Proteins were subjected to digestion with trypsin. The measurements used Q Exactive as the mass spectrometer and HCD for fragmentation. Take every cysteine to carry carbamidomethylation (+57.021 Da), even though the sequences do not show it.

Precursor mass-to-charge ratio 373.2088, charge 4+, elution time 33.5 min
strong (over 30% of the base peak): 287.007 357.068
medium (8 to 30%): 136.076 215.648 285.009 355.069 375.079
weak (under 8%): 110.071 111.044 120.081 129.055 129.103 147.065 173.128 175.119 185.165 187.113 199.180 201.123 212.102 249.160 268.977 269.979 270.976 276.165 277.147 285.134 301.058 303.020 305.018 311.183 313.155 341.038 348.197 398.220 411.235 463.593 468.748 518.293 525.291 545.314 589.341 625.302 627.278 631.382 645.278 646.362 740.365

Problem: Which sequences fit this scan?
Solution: {"TPNKIDLYDVRR": "99%"}

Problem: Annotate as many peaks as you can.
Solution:
- 175.119: y1
- 215.648: y3^2+
- 545.314: y4
- 411.235: y6^2+
- 468.748: y7^2+
- 525.291: y8^2+
- 589.341: y9^2+
- 646.362: y10^2+
- 463.593: y11^3+
- 136.076: Y immonium